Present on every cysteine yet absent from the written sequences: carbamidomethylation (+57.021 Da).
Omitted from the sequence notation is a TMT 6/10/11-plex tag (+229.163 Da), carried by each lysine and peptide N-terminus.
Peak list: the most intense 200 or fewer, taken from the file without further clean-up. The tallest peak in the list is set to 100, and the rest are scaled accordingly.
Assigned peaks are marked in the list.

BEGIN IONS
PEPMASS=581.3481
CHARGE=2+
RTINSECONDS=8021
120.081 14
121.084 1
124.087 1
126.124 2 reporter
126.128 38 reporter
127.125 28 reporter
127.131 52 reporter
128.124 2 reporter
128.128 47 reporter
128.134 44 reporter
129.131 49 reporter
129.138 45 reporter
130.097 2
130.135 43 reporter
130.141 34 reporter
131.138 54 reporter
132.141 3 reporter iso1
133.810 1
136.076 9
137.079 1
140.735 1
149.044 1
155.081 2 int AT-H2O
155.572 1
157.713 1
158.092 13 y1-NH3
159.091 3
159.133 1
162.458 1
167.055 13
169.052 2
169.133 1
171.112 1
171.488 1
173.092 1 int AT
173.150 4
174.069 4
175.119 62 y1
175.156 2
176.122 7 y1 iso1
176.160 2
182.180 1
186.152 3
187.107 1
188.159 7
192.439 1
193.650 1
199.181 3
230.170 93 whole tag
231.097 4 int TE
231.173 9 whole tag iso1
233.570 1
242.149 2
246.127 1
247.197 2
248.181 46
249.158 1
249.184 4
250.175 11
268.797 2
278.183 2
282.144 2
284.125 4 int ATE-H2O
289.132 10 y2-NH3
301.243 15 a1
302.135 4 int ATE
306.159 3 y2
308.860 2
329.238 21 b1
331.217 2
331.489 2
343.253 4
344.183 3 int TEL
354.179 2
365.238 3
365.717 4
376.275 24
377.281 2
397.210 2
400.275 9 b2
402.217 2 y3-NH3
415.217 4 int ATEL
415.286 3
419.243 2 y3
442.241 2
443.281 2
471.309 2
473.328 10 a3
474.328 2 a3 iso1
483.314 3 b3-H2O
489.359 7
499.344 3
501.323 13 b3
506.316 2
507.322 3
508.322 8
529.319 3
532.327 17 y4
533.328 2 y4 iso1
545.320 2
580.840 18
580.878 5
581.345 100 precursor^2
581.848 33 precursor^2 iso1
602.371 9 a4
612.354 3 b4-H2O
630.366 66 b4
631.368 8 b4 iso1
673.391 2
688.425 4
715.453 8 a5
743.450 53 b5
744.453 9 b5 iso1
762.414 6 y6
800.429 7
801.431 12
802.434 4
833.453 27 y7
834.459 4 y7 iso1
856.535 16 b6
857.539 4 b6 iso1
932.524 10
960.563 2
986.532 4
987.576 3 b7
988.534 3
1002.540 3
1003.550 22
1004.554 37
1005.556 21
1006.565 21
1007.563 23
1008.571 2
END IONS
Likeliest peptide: VATELIMR [secure, 99%]
Modified residues: only the fixed ones | Chemical formula: C48[13C]4H93N12[15N]O14S | Theoretical neutral mass: 1160.6790 Da | Error: +2.3 ppm | Explained intensity: 71% | Bond coverage: 7 of 7 | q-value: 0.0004 | Species: Homo sapiens | Precursor neutral mass: 1160.682 Da | Residues whose order the peaks leave open: none

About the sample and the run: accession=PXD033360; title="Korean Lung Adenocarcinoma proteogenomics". The biological material was derived from Homo sapiens. Sample details: material: lung tissue; clinical group: never-smoker lung adenocarcinoma without EGFR or ALK alteration; extract: tryptic peptides, high-pH reversed-phase fraction, global proteome; fraction: 5. Digestion: trypsin. Instrument = Q Exactive; fragmentation = HCD.